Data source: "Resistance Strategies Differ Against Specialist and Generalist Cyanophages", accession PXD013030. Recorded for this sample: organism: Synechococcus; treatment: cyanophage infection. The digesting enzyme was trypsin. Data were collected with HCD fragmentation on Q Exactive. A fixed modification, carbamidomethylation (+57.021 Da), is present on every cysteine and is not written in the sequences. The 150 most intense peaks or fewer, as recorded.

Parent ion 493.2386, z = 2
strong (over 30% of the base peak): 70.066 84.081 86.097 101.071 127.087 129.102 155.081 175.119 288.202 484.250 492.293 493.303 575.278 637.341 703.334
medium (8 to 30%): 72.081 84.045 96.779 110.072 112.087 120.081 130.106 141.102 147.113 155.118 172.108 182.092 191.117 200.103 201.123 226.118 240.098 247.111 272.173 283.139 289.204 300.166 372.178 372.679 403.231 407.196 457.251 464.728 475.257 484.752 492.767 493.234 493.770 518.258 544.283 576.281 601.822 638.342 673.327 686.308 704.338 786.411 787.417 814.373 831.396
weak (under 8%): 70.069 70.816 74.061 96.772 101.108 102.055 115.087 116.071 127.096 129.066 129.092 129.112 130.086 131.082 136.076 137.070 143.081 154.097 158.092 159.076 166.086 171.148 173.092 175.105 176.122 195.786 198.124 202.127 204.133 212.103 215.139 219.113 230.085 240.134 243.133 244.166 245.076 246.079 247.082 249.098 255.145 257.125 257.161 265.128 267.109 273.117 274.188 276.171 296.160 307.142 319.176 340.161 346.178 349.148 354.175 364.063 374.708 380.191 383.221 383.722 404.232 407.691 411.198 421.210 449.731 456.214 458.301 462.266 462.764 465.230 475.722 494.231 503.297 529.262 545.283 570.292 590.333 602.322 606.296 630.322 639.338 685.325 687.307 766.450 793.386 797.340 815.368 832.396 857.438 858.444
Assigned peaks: 70.07 immonium P, 84.05 immonium Q-NH3, 86.10 immonium L/I, 101.07 immonium Q, 112.09 immonium R-NH3, 127.09 a2, 129.11 immonium R, 137.07 b2-H2O, 155.08 b2, 158.09 y1-NH3, 175.12 y1, 176.12 y1 iso1, 198.12 internal-PQ-CO, 226.12 internal-PQ, 255.15 a3, 257.13 internal-QQ, 265.13 b3-H2O, 283.14 b3, 288.20 y2, 289.20 y2 iso1, 354.18 internal-PQQ, 403.23 y3, 404.23 y3 iso1, 407.20 y7-H2O++, 407.69 y7-NH3++, 411.20 b4, 456.21 y8-NH3++, 464.73 y8++, 465.23 y8++ iso1, 493.23 precursor++, 518.26 y4, 575.28 y5, 576.28 y5 iso1, 685.33 y6-H2O, 686.31 y6-NH3, 687.31 y6-NH3 iso1, 703.33 y6, 704.34 y6 iso1, 814.37 y7-NH3, 831.40 y7, 832.40 y7 iso1
Proposed sequence: GPQQGDDLR [very strong]
Molecular formula: C39H64N14O16; Backbone bonds with an ion: 8 of 8; Observed mass: 984.463 Da; Order taken from the database: none
Probably co-isolated: QALESGQPR/2 at m/z 493.26, with 200.10 b2, 272.17 y2, 457.25 y4, 529.26 b5, 544.28 y5, 673.33 y6, 786.41 y7